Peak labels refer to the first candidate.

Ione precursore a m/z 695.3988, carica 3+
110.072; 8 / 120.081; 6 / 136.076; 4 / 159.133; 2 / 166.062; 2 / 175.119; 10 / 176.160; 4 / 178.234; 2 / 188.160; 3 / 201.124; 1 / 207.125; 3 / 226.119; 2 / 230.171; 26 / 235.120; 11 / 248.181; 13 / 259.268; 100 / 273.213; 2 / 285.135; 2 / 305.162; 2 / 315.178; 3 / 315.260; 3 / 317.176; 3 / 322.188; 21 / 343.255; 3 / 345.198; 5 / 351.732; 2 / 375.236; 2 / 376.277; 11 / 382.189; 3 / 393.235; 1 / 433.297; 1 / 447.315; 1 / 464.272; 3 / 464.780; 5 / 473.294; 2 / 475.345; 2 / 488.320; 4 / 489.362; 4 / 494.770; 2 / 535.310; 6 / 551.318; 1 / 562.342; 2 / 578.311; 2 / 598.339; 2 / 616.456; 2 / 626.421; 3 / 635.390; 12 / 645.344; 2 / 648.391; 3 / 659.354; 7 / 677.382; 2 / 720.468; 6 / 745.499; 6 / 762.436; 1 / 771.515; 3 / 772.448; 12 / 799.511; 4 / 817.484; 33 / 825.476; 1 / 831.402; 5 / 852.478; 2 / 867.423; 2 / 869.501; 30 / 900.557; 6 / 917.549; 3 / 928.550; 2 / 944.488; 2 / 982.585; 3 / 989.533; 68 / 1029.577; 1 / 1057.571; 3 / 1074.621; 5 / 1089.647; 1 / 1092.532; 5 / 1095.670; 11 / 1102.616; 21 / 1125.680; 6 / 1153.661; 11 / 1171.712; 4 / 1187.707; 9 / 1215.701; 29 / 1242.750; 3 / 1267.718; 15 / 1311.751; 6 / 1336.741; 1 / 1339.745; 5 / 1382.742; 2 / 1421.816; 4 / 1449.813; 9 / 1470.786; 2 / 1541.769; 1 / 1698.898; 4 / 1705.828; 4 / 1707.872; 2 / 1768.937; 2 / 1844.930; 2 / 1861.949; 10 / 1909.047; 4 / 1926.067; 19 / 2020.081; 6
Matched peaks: 989.533 (b5); 817.484 (b3); 869.501 (y7); 1215.701 (b7); 230.171 (cleaved tag); 1102.616 (b6); 1267.718 (y11); 772.448 (y6); 635.390 (y5); 1095.670 (y9); 175.119 (y1); 1449.813 (b9); 1187.707 (a7); 110.072 (immonium H); 120.081 (immonium F); 345.198 (b1); 1074.621 (a6); 488.320 (y4); 1421.816 (a9); 982.585 (y8); 382.189 (internal PHF); 645.344 (internal K[TMT6plex]N[Deamidated]GD); 852.478 (y7-NH3); 351.732 (b2++); 375.236 (y3); 1382.742 (y12)
Peptide candidates: {"[TMT6plex]-DK[TMT6plex]N[Deamidated]GDLLPHFITVR": "very high"}
Elemental formula: C89[13C]8H156N22[15N]2O26; Mass error: -4.1 ppm; Intensity explained: 46%; From protein: Glycine--tRNA ligase beta subunit (glyS, P54381); Species: Bacillus subtilis; Order not shown by the fragments: G4-D5, T12-V13

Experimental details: Sample source (organism): Bacillus subtilis PY79. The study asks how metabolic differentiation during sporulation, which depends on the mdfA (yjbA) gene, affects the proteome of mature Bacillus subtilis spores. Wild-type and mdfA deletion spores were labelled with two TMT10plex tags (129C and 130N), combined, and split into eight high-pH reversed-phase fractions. Experimental condition: strain: PY79; material: mature spores; extract: high pH reversed-phase peptide fraction; fraction: 5. enzyme=trypsin. These spectra were measured on Orbitrap Fusion.